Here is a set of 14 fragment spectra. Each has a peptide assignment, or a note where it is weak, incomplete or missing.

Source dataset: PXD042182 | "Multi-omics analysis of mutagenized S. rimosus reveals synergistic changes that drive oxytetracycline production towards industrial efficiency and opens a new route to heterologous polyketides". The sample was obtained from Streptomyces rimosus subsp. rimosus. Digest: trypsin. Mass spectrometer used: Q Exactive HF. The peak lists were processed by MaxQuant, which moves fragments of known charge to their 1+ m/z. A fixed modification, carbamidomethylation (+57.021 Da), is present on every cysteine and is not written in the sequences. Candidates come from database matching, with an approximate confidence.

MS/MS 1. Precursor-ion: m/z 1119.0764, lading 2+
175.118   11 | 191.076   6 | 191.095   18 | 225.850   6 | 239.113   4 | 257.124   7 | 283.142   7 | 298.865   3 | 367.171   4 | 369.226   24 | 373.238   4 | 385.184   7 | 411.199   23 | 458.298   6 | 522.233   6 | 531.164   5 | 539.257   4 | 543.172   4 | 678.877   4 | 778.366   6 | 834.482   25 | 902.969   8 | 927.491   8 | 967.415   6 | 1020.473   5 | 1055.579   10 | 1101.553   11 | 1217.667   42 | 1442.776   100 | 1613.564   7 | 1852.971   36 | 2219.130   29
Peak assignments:
m/z 175.118: y1
m/z 239.113: b2-H2O
m/z 257.124: b2
m/z 283.142: int(QPG)
m/z 367.171: b3-H2O
m/z 369.226: y3
m/z 385.184: b3
m/z 411.199: int(QQPG)
m/z 522.233: b5-NH3
m/z 539.257: b5
m/z 834.482: y8
m/z 1020.473: b10
m/z 1217.667: y12
m/z 1442.776: y15
m/z 1852.971: y19
Putative IDs:
- QQQPGQQPGAPTGQPGPTLPPR	strong, 90%
Precursor mass error: +1.5 ppm
Matched intensity: 68%

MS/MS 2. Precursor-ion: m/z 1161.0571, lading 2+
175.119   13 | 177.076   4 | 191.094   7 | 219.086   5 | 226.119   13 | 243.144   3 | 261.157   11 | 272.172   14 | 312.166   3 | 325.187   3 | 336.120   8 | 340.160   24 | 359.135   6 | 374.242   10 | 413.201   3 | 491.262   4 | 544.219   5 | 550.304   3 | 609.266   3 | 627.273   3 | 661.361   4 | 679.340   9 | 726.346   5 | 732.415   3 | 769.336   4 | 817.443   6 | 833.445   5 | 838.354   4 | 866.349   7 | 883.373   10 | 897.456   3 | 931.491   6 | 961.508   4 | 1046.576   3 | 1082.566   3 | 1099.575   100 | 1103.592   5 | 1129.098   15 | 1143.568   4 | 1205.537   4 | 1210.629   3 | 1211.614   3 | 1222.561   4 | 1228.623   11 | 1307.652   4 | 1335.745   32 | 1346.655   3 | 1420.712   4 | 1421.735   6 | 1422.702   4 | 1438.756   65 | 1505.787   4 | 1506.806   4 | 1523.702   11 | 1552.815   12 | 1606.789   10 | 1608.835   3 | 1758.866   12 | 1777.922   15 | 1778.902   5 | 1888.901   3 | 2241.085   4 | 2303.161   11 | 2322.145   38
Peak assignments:
m/z 226.119: int(PQ)
m/z 261.157: y3
m/z 325.187: int(NPL)
m/z 340.160: int(PQN)
m/z 359.135: int(WGD)
m/z 374.242: y4
m/z 544.219: b5
m/z 550.304: y11(2+)
m/z 627.273: int(PANTNE)
m/z 679.340: int(PQNPLE)
m/z 769.336: b7
m/z 817.443: y8
m/z 866.349: b8-NH3
m/z 883.373: b8
m/z 931.491: y9
m/z 1082.566: y11-NH3
m/z 1099.575: y11
m/z 1205.537: b11-NH3
m/z 1210.629: y12-H2O
m/z 1211.614: y12-NH3
m/z 1222.561: b11
m/z 1228.623: y12
m/z 1421.735: y14-NH3
m/z 1438.756: y14
m/z 1552.815: y15
m/z 1777.922: y17
Putative IDs:
- ANWGDPQNPLEPANTNEVLGGK	strong, 90%
Precursor mass error: -3.8 ppm
Matched intensity: 56%

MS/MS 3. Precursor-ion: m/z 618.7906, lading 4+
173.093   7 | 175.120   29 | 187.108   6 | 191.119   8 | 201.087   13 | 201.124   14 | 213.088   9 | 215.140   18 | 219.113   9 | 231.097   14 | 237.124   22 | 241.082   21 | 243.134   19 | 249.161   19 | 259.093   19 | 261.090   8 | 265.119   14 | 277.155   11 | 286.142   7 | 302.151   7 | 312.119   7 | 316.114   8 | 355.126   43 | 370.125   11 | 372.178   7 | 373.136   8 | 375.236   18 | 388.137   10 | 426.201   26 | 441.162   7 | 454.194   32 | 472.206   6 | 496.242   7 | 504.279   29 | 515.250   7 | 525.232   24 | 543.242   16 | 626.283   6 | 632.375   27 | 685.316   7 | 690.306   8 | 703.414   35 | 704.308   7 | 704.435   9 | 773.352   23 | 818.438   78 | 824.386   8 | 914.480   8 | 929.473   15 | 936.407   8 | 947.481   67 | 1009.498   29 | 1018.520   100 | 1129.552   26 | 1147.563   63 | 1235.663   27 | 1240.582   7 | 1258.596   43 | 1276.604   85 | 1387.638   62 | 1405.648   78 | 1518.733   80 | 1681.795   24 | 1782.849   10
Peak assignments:
m/z 173.093: int(EA-CO)
m/z 175.120: y1
m/z 191.119: int(AF-CO)
m/z 201.087: int(EA)
m/z 201.124: int(TV)
m/z 213.088: int(ET-H2O)
m/z 215.140: int(LE-CO)
m/z 219.113: int(AF)
m/z 231.097: int(ET)
m/z 237.124: int(TY-CO)
m/z 241.082: int(EE-H2O)
m/z 243.134: int(LE)
m/z 249.161: int(YL-CO)
m/z 259.093: int(EE)
m/z 265.119: int(TY)
m/z 277.155: int(YL)
m/z 286.142: int(ADV)
m/z 316.114: int(AED)
m/z 355.126: b4-H2O
m/z 370.125: int(EEE-H2O)
m/z 372.178: int(LEE)
m/z 373.136: b4
m/z 375.236: y3
m/z 388.137: int(EEE)
m/z 454.194: b5-H2O
m/z 472.206: b5
m/z 504.279: y4
m/z 515.250: a6
m/z 525.232: b6-H2O
m/z 543.242: b6
m/z 632.375: y5
m/z 690.306: b7
m/z 703.414: y6
m/z 773.352: b8-H2O
m/z 818.438: y7
m/z 929.473: y8-H2O
m/z 936.407: b9-H2O
m/z 947.481: y8
m/z 1018.520: y9
m/z 1129.552: y10-H2O
m/z 1147.563: y10
m/z 1258.596: y11-H2O
m/z 1276.604: y11
m/z 1387.638: y12-H2O
m/z 1405.648: y12
m/z 1518.733: y13
m/z 1681.795: y14
m/z 1782.849: y15
Putative IDs:
- EGADVAFTYLEEEAEDAKETVR	very strong, 99%
Precursor mass error: -0.3 ppm
Matched intensity: 88%

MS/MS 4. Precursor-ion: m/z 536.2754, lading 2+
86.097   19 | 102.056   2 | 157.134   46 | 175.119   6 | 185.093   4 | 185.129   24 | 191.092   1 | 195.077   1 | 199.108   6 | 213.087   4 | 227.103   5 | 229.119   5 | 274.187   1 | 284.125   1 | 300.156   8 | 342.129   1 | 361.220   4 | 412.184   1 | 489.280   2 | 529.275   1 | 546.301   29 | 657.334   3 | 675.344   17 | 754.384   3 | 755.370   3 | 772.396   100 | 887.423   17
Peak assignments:
m/z 86.097: immonium L/I
m/z 102.056: immonium E
m/z 157.134: a2
m/z 175.119: y1
m/z 185.093: int(DP-CO)
m/z 185.129: b2
m/z 199.108: int(PE-CO)
m/z 213.087: int(DP)
m/z 227.103: int(PE)
m/z 229.119: int(LD)
m/z 274.187: y2
m/z 284.125: int(PEG)
m/z 300.156: b3
m/z 342.129: int(DPE)
m/z 361.220: y3
m/z 412.184: int(PEGQ)
m/z 489.280: y4
m/z 529.275: y5-NH3
m/z 546.301: y5
m/z 657.334: y6-H2O
m/z 675.344: y6
m/z 754.384: y7-H2O
m/z 755.370: y7-NH3
m/z 772.396: y7
m/z 887.423: y8
Putative IDs:
- ALDPEGQSVR	very strong, 99%
Precursor mass error: +0.6 ppm
Matched intensity: 99%

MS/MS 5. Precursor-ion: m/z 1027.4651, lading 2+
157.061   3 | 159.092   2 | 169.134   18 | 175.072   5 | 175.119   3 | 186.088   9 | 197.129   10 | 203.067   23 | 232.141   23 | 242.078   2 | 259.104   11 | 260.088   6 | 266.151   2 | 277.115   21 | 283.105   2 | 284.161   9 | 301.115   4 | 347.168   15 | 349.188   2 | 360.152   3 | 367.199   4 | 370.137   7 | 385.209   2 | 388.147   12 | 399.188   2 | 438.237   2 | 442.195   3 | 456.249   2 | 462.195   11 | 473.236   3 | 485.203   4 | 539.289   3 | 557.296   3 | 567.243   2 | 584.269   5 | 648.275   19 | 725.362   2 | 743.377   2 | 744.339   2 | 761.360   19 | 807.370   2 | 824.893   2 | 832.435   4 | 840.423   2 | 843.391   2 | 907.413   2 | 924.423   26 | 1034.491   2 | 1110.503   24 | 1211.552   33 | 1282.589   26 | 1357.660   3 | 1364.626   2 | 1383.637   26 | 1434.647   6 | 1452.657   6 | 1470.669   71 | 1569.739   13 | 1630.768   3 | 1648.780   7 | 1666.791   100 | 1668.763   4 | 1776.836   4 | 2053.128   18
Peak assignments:
m/z 159.092: immonium W
m/z 169.134: int(PV-CO)
m/z 175.072: a2
m/z 175.119: y1
m/z 186.088: int(GQ)
m/z 197.129: int(PV)
m/z 203.067: b2
m/z 232.141: y2
m/z 242.078: b3-H2O
m/z 260.088: b3
m/z 266.151: int(PVS-H2O)
m/z 284.161: int(PVS)
m/z 301.115: int(DGQ)
m/z 347.168: y3
m/z 360.152: a4
m/z 370.137: b4-H2O
m/z 385.209: int(PVST)
m/z 388.147: b4
m/z 456.249: int(PVSTA)
m/z 462.195: y4
m/z 485.203: b5
m/z 557.296: int(PVSTAT)
m/z 567.243: b6-NH3
m/z 584.269: b6
m/z 648.275: y5
m/z 744.339: y6-NH3
m/z 761.360: y6
m/z 824.893: y14-H2O(2+)
m/z 843.391: b9
m/z 924.423: y7
m/z 1110.503: y8
m/z 1211.552: y9
m/z 1282.589: y10
m/z 1383.637: y11
m/z 1452.657: y12-H2O
m/z 1470.669: y12
m/z 1569.739: y13
m/z 1648.780: y14-H2O
m/z 1666.791: y14
m/z 1776.836: y15-H2O
Putative IDs:
- SDGQPVSTATWYLWDDGR	very strong, 99%
Precursor mass error: -1.0 ppm
Matched intensity: 84%

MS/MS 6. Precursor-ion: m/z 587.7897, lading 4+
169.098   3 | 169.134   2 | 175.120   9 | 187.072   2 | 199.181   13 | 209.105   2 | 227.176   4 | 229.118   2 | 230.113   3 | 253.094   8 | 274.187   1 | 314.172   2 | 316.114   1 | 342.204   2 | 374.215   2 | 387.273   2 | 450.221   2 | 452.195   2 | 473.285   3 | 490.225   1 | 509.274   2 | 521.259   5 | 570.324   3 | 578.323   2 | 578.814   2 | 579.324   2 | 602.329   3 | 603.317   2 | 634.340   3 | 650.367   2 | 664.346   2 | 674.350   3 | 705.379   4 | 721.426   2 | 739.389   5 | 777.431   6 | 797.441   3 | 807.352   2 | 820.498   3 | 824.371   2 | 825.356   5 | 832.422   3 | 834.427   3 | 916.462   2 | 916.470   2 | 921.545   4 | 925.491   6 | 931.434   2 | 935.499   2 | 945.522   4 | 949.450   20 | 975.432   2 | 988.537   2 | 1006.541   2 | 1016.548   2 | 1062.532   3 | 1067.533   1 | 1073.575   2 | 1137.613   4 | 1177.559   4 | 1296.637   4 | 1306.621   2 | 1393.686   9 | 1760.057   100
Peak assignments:
m/z 175.120: y1
m/z 374.215: y3
m/z 473.285: y4
m/z 602.329: y5
m/z 739.389: y6
m/z 824.371: b8-H2O
m/z 825.356: b8-NH3
m/z 1067.533: y9
m/z 1296.637: y11
m/z 1393.686: y12
Putative IDs:
- QFIDHGSGLPTQDNVHEVAQR	strong, 90%
Precursor mass error: -0.4 ppm
Matched intensity: 14%

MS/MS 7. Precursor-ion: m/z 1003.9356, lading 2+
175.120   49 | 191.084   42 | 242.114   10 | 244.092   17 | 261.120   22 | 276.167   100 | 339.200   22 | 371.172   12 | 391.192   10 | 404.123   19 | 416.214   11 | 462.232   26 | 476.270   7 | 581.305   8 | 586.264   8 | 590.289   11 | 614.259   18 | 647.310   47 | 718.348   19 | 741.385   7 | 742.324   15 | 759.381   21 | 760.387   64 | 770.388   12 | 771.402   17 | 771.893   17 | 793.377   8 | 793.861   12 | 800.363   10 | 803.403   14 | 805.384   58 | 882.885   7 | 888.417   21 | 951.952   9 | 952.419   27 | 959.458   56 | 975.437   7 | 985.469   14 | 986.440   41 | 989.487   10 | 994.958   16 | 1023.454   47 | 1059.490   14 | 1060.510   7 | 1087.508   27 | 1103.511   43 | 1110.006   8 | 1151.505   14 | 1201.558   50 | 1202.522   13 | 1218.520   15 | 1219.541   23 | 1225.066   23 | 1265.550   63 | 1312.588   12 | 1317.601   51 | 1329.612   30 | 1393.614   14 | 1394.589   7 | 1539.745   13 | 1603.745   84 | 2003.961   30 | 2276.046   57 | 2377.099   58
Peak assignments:
m/z 175.120: y1
m/z 244.092: b3
m/z 276.167: y2
m/z 339.200: int(PLQ)
m/z 371.172: int(CPL)
m/z 391.192: y3
m/z 404.123: b4
m/z 462.232: y4
m/z 581.305: int(PLQNQ)
m/z 586.264: a6
m/z 590.289: y5
m/z 614.259: b6
m/z 647.310: y6
m/z 718.348: y7
m/z 742.324: b7
m/z 793.377: y15-H2O(2+)
m/z 793.861: y15-NH3(2+)
m/z 805.384: y8
m/z 888.417: y9-CH4SO
m/z 952.419: y9
m/z 959.458: y10-CH4SO
m/z 975.437: y18(2+)
m/z 1023.454: y10
m/z 1087.508: y11-CH4SO
m/z 1151.505: y11
m/z 1201.558: y12-CH4SO
m/z 1265.550: y12
m/z 1329.612: y13-CH4SO
m/z 1393.614: y13
m/z 1539.745: y15-CH4SO
m/z 1603.745: y15
Putative IDs:
- GGECPLQNQAM(ox)SAGQADTR	very strong, 99%
Precursor mass error: -0.8 ppm
Matched intensity: 56%

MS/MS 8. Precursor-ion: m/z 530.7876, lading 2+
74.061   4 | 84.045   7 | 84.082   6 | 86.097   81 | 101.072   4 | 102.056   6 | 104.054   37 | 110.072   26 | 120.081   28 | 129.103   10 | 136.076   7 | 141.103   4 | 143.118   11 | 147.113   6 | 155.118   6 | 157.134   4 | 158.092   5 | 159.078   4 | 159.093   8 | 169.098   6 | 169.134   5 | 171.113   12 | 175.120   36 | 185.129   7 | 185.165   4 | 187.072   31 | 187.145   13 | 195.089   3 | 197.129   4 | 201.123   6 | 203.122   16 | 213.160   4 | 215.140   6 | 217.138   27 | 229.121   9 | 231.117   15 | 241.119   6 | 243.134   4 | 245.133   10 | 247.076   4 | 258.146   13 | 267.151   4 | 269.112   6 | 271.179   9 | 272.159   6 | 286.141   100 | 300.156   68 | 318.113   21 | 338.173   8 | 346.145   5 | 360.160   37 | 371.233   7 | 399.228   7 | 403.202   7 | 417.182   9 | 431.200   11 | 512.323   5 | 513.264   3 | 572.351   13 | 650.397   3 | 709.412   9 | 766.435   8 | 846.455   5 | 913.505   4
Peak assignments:
m/z 84.045: a1
m/z 84.082: immonium K-NH3
m/z 101.072: immonium Q
m/z 102.056: immonium E
m/z 120.081: immonium F
m/z 129.103: y1-H2O
m/z 147.113: y1
m/z 650.397: y6
Putative IDs:
- (pyro)-QAVEAVFSVK	weak, 50%

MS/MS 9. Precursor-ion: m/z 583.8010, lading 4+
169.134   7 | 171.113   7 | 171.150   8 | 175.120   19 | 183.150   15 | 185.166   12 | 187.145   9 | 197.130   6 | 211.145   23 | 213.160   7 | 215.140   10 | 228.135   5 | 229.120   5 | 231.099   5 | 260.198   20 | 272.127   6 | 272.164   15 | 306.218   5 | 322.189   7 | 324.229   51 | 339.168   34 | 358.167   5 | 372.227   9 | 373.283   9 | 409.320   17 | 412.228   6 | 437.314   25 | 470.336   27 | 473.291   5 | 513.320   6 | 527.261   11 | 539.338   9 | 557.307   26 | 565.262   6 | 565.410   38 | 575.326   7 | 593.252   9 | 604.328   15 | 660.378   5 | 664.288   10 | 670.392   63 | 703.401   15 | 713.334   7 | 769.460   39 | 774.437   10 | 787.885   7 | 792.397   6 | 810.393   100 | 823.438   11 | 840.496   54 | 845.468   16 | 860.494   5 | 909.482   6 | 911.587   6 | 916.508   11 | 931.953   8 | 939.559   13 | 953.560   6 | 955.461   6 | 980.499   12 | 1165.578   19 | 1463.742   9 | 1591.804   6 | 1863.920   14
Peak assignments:
m/z 175.120: y1
m/z 272.164: b3
m/z 473.291: y4
m/z 604.328: y5
m/z 703.401: y6
m/z 774.437: y7
m/z 787.885: y15-NH3(2+)
m/z 845.468: y8
m/z 909.482: b10-NH3
m/z 916.508: y9
m/z 931.953: y18(2+)
m/z 1463.742: y14
m/z 1591.804: y15
Putative IDs:
- TGLVVGDVQGHDTHAAAVMGQLR	strong, 90%
Precursor mass error: -0.2 ppm
Matched intensity: 15%

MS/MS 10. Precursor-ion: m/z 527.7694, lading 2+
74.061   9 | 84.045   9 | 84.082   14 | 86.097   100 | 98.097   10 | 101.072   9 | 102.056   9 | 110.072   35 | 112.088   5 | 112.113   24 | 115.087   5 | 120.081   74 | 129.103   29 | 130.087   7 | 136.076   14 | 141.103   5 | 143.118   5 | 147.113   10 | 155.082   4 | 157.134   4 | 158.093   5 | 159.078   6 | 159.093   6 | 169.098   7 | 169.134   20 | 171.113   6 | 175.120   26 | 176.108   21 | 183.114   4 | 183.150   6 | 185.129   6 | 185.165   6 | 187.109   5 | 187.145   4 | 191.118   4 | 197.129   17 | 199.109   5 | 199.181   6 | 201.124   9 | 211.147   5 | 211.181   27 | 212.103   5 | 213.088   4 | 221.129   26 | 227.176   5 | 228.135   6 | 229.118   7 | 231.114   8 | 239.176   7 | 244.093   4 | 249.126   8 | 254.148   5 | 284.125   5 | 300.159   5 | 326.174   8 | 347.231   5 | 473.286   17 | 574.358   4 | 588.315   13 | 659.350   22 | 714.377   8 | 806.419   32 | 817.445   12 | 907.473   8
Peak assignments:
m/z 74.061: immonium T
m/z 86.097: immonium L/I
m/z 112.088: immonium R-NH3
m/z 120.081: immonium F
m/z 158.093: y1-NH3
m/z 175.120: y1
m/z 201.124: int(DL-CO)
m/z 221.129: a2
m/z 228.135: int(LN)
m/z 229.118: int(DL)
m/z 231.114: b2-H2O
m/z 249.126: b2
m/z 300.159: int(ADL)
m/z 473.286: y4
m/z 588.315: y5
m/z 659.350: y6
m/z 806.419: y7
m/z 907.473: y8
Putative IDs:
- FTFADLNAR	very strong, 99%
Precursor mass error: -0.1 ppm
Matched intensity: 47%

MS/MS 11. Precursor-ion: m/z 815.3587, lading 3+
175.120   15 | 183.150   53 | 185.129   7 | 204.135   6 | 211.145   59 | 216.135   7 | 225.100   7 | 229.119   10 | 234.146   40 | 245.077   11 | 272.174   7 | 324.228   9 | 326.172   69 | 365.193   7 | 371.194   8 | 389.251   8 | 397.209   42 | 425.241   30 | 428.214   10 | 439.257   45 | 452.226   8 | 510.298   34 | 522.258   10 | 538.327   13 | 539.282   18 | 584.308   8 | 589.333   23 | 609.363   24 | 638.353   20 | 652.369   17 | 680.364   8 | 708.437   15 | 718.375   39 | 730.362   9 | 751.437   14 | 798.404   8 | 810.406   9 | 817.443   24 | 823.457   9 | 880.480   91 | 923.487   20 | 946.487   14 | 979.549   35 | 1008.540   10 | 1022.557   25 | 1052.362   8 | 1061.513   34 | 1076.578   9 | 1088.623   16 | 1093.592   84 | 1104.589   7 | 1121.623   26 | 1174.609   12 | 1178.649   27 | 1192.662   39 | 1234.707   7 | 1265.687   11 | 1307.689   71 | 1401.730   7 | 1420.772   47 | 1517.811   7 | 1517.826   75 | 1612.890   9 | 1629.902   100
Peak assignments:
m/z 175.120: y1
m/z 389.251: y3
m/z 522.258: y9-H2O(2+)
m/z 589.333: y5
m/z 718.375: y6
m/z 817.443: y7
m/z 946.487: y8
m/z 1052.362: b9
m/z 1061.513: y9
m/z 1174.609: y10
Putative IDs:
- EGYDEDEVDAFLDEVEAELTR	strong, 90%
Precursor mass error: -0.3 ppm
Matched intensity: 12%

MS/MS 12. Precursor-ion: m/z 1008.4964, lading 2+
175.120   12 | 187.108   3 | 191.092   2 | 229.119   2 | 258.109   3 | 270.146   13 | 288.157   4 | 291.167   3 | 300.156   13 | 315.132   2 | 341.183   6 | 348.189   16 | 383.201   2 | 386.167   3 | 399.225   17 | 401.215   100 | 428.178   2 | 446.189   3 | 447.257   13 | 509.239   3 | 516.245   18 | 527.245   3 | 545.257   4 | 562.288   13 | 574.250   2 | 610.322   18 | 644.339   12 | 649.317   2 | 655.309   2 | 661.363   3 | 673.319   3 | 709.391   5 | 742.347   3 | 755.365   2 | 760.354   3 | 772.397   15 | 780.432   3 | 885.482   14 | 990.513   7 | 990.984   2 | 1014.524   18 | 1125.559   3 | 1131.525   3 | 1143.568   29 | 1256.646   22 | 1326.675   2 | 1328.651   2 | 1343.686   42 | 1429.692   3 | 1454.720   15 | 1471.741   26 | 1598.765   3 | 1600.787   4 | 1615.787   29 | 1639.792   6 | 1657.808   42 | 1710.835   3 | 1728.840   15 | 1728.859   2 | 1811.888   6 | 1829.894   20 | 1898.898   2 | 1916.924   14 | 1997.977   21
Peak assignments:
m/z 175.120: y1
m/z 187.108: b2
m/z 258.109: int(EQ)
m/z 270.146: b3-H2O
m/z 288.157: b3
m/z 315.132: int(GEQ)
m/z 341.183: b4-H2O
m/z 383.201: y3-H2O
m/z 386.167: int(AGEQ)
m/z 401.215: y3
m/z 516.245: y4
m/z 527.245: b6-H2O
m/z 545.257: b6
m/z 644.339: y5
m/z 655.309: b7-H2O
m/z 673.319: b7
m/z 755.365: y6-NH3
m/z 760.354: b8
m/z 772.397: y6
m/z 885.482: y7
m/z 1014.524: y8
m/z 1125.559: y9-H2O
m/z 1131.525: b11
m/z 1143.568: y9
m/z 1256.646: y10
m/z 1343.686: y11
m/z 1454.720: y12-NH3
m/z 1471.741: y12
m/z 1598.765: b15-NH3
m/z 1600.787: y13
m/z 1615.787: b15
m/z 1639.792: y14-H2O
m/z 1657.808: y14
m/z 1710.835: y15-H2O
m/z 1728.840: y15
m/z 1811.888: y16-H2O
m/z 1829.894: y16
m/z 1916.924: y17
Putative IDs:
- VSTAGEQSLEELQKDPER	very strong, 99%
Precursor mass error: -1.2 ppm
Matched intensity: 76%

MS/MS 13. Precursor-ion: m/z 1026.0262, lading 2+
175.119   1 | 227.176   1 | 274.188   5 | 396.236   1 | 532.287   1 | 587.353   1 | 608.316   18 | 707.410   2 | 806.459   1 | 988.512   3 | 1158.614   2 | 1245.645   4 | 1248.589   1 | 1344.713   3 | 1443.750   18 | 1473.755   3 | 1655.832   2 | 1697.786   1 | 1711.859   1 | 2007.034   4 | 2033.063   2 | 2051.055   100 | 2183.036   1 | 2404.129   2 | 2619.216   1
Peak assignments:
m/z 175.119: y1
m/z 396.236: b4
m/z 608.316: b6
m/z 1248.589: b12
m/z 1443.750: y13
m/z 1655.832: y15
m/z 2051.055: prec
Putative IDs:
- AAPRPDPEEVGEIAFVTPR	weak, 60%

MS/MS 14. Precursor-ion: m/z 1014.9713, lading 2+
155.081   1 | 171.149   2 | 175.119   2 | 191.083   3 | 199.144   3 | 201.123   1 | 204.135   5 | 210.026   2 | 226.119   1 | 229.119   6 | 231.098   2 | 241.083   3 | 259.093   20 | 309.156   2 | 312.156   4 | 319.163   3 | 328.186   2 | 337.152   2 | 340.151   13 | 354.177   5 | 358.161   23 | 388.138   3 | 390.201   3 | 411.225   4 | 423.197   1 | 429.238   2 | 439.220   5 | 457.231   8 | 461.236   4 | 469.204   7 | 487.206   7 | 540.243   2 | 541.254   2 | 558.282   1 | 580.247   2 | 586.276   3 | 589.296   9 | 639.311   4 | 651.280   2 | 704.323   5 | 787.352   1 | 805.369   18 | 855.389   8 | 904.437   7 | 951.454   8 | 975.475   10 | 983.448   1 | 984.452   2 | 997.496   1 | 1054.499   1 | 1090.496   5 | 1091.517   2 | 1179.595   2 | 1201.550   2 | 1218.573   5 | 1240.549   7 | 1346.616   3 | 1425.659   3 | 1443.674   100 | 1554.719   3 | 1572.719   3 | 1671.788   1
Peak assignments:
m/z 155.081: int(PG)
m/z 171.149: int(VV-CO)
m/z 199.144: int(VV)
m/z 201.123: int(VT)
m/z 204.135: y2
m/z 226.119: int(PGA)
m/z 229.119: int(EV)
m/z 231.098: a2
m/z 241.083: b2-H2O
m/z 259.093: b2
m/z 319.163: y3
m/z 328.186: int(EVV)
m/z 340.151: b3-H2O
m/z 354.177: int(PGAQ)
m/z 358.161: b3
m/z 390.201: y4
m/z 429.238: a4
m/z 439.220: b4-H2O
m/z 457.231: b4
m/z 461.236: y5
m/z 469.204: int(PGAQD)
m/z 540.243: int(PGAQDA)
m/z 558.282: a5
m/z 586.276: b5
m/z 589.296: y7
m/z 704.323: y8
m/z 787.352: y9-H2O
m/z 805.369: y9
m/z 904.437: y10
m/z 975.475: y11
m/z 1090.496: y12
m/z 1201.550: y13-NH3
m/z 1218.573: y13
m/z 1346.616: y15
m/z 1425.659: y16-H2O
m/z 1443.674: y16
m/z 1554.719: y17-H2O
m/z 1572.719: y17
m/z 1671.788: y18
Putative IDs:
- EEVVEPGAQDAVTDGAAADGK	very strong, 99%
Precursor mass error: -0.2 ppm
Matched intensity: 81%